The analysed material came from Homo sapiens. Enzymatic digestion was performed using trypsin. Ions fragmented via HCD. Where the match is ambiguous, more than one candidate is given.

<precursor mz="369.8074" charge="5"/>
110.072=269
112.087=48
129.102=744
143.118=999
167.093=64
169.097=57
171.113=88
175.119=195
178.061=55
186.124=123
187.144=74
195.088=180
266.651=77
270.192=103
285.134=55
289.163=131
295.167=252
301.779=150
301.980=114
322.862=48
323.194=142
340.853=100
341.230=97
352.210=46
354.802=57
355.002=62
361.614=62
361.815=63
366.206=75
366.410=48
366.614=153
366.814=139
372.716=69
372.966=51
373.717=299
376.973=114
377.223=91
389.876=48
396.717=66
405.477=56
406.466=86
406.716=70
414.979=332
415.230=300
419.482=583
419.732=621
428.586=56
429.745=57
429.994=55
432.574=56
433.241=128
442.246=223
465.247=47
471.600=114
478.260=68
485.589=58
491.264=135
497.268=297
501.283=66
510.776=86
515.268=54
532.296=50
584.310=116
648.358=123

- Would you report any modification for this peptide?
  None to report.

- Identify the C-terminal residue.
  Arginine, written R.

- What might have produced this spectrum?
  GLGKGHKFHHTIGGSRR
Estimated confidence: very high, 99%

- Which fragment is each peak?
  110.072 -> imm. H; 112.087 -> imm. R-17; 143.118 -> a2; 167.093 -> int GH-28; 171.113 -> b2; 175.119 -> y1; 186.124 -> int GK; 195.088 -> int GH; 266.651 -> y5^2; 285.134 -> int FH; 295.167 -> y8^3; 323.194 -> y6^2; 340.853 -> y9^3; 366.206 -> precursor-18^5; 366.410 -> precursor-18^5 M+1; 373.717 -> y7^2; 389.876 -> y10^3; 432.574 -> y11^3; 433.241 -> y8-18^2; 442.246 -> y8^2; 478.260 -> y12^3; 497.268 -> y13^3; 510.776 -> y9^2; 515.268 -> y5-17; 532.296 -> y5; 584.310 -> y10^2; 648.358 -> y11^2

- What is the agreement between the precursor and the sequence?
  We calculate m/z 369.8079, so the error is -1.3 ppm.

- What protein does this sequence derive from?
  Large ribosomal subunit protein eL15 (RPL15, P61313), residues 173 to 189.

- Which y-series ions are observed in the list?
  y1, y5, y6, y7, y8, y9, y10, y11, y12 and y13.